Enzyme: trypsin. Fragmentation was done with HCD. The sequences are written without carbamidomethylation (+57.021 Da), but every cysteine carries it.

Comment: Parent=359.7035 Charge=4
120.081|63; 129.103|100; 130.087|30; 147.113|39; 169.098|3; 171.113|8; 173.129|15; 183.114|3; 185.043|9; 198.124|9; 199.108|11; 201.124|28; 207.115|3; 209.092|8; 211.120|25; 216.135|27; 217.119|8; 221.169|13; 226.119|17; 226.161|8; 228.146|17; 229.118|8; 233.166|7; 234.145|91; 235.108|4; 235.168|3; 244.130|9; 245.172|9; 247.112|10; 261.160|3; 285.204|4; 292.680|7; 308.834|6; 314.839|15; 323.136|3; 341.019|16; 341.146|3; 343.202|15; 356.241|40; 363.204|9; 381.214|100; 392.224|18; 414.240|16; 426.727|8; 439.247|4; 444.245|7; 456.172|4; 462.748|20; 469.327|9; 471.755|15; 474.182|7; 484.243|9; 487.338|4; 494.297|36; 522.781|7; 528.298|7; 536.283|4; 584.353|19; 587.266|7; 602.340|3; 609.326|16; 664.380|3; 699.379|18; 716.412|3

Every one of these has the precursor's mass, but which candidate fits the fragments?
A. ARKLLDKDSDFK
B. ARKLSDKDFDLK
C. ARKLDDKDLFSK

ARKLDDKDLFSK (C). The counts of b and y ions that match are 7 for A, 6 for B and 18 for C.

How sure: 0.99
Peak labels:
  120.081 imm. F
  129.103 y1-H2O
  130.087 y1-NH3
  147.113 y1
  201.124 internal-LD-CO
  207.115 internal-FS-CO
  211.120 b2-NH3
  216.135 y2-H2O
  217.119 y2-NH3
  226.161 b4-H2O²⁺
  228.146 b2
  229.118 internal-LD
  233.166 internal-LF-CO
  234.145 y2
  235.108 internal-FS
  235.168 b4²⁺
  244.130 internal-DK
  261.160 internal-LF
  285.204 internal-RK
  292.680 b5²⁺
  314.839 b8³⁺
  356.241 b3
  363.204 y3-H2O
  381.214 y3
  414.240 b7²⁺
  426.727 y7²⁺
  462.748 b8-H2O²⁺
  469.327 b4
  471.755 b8²⁺
  474.182 internal-DDKD
  484.243 y8²⁺
  494.297 y4
  528.298 b9²⁺
  584.353 b5
  609.326 y5
  699.379 b6